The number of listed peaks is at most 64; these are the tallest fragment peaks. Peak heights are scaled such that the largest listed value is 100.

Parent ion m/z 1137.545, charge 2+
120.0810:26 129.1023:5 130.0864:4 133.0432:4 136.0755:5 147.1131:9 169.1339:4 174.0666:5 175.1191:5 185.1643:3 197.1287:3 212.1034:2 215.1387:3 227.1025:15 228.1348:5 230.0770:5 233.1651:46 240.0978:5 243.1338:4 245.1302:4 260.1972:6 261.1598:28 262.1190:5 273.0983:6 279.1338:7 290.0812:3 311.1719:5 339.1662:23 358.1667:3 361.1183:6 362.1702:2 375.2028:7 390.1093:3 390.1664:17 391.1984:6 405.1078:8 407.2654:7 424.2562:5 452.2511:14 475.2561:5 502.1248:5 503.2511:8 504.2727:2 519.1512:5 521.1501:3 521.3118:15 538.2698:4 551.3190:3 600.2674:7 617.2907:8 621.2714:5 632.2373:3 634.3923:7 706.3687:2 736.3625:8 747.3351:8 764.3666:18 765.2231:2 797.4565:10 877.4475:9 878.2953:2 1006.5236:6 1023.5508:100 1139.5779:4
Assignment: FIMDNC[Carbamidomethyl]EDLIPEYLNFIK, probability 0.99
Molecular formula: C104H156N22O31S2; Intensity explained: 73%; Cleavages seen: 9 of 17; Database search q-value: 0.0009; Precursor neutral mass: 2273.075 Da
What each peak is: y1 +K = 147.1131; y2 +I = 260.1972; y3 +F = 407.2654; y4 +N = 521.3118; y5 +L = 634.3923; y6 +Y = 797.4565; y8 +PE = 1023.5508; b2 +FI = 261.1598; b5 +MDN = 621.2714; y1-H2O = 129.1023; y1-NH3 = 130.0864; y8-NH3 = 1006.5236; a2 = 233.1651; internal-PE = 227.1025; internal-LN = 228.1348; internal-DN = 230.0770; internal-IM = 245.1302; internal-NF = 262.1190; internal-C[Carbamidomethyl]E = 290.0812; internal-MDN = 361.1183; internal-LNF = 375.2028; internal-DNC[Carbamidomethyl] = 390.1093; internal-PEY = 390.1664; internal-YLN = 391.1984; internal-C[Carbamidomethyl]ED = 405.1078; internal-IPEY = 503.2511; internal-DNC[Carbamidomethyl]E = 519.1512; internal-MDNC[Carbamidomethyl] = 521.1501; internal-YLNF = 538.2698; internal-PEYLN = 617.2907; internal-PEYLNF = 764.3666; F immonium = 120.0810; C(cam) immonium = 133.0432; Y immonium = 136.0755

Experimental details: The study covers Spodoptera frugiperda and Trichoplusia ni. Recorded for this sample: strain: Sf21; material: cells; extract: tryptic peptides, high pH reversed-phase prefractionated; method: MaxQuant Andromeda peak list, HCD FTMS. Protein digestion was performed with trypsin. Note that fragments of known charge are reported as if singly charged.